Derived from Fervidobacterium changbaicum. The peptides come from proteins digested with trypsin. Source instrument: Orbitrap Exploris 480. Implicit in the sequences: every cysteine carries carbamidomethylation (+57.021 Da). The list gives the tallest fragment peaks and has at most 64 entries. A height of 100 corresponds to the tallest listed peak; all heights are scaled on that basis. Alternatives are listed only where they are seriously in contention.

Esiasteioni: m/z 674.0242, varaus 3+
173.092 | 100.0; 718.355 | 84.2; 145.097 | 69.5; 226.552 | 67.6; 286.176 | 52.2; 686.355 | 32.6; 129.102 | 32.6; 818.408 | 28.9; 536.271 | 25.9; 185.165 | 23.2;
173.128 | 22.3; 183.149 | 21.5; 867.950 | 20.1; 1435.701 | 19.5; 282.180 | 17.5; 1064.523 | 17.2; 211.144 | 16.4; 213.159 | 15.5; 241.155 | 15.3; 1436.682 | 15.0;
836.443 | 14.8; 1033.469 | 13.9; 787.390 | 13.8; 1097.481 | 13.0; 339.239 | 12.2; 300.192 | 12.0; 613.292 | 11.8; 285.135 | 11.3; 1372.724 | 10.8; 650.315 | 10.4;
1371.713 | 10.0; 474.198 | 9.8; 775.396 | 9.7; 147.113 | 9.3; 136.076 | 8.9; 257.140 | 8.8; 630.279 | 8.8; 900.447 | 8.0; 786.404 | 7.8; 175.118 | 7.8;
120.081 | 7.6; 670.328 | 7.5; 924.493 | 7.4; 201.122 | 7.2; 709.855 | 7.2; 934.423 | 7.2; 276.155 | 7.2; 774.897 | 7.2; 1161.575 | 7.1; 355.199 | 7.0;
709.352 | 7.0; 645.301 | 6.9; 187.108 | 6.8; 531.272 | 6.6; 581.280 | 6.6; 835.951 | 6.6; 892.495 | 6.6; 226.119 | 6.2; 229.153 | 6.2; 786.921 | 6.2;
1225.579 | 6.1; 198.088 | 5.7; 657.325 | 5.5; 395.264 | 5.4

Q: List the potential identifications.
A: TALVSIPLKYM(+15.99)HNPYEK
Match confidence: very strong
Other candidates: nothing close

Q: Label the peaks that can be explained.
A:
| m/z | ion |
|---|---|
| 129.102 | y1-H2O+ |
| 136.076 | imm Y |
| 145.097 | a2+ |
| 147.113 | y1+ |
| 173.092 | b2+ |
| 173.128 | int SI-CO |
| 183.149 | int IP-CO |
| 185.165 | int LV-CO |
| 187.108 | int VS |
| 201.122 | int SI |
| 211.144 | int IP |
| 213.159 | int LV |
| 276.155 | y2+ |
| 282.180 | int LVS-H2O |
| 286.176 | b3+ |
| 300.192 | int LVS |
| 339.239 | int PLK |
| 536.271 | y4+ |
| 613.292 | y9++ |
| 650.315 | y5+ |
| 686.355 | y11-CH4SO++ |
| 709.352 | y11-H2O++ |
| 709.855 | y11-H2O++ M+1 |
| 718.355 | y11++ |
| 774.897 | y12++ |
| 775.396 | y12++ M+1 |
| 818.408 | y13++ |
| 835.951 | y14-CH4SO++ |
| 867.950 | y14++ |
| 892.495 | y15-CH4SO++ |
| 924.493 | y15++ |
| 934.423 | y7+ |
| 1033.469 | y8-CH4SO+ |
| 1097.481 | y8+ |
| 1161.575 | y9-CH4SO+ |
| 1225.579 | y9+ |
| 1371.713 | y11-CH4SO+ |
| 1372.724 | y11-CH4SO+ M+1 |
| 1435.701 | y11+ |

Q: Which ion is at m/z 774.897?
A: mz=774.897; ion=y12++; description=the last 12 residues (IPLKYMHNPYEK), charge 2+

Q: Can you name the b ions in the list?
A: b2 and b3.